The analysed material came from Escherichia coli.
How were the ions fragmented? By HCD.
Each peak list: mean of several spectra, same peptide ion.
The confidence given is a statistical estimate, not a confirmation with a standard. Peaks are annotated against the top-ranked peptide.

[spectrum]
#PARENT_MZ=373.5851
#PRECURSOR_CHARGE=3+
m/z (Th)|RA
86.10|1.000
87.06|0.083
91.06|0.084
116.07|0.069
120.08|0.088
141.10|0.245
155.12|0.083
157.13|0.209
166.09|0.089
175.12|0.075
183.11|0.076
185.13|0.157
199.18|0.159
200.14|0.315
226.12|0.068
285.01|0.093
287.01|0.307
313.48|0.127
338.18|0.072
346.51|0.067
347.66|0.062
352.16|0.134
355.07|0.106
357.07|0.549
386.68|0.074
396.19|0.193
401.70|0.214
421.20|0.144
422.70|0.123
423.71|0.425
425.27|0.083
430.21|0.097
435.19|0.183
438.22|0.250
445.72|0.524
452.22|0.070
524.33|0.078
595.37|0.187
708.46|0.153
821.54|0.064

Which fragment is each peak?
86.10	imm L/I
157.13	a(2)
175.12	y(1)
185.13	b(2)
425.27	y(3)
524.33	y(4)
595.37	y(5)
708.46	y(6)
821.54	y(7)

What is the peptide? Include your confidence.
LAILLAVLHR 99%

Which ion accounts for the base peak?
m/z 86.10 = imm L/I; the immonium ion of leucine or isoleucine.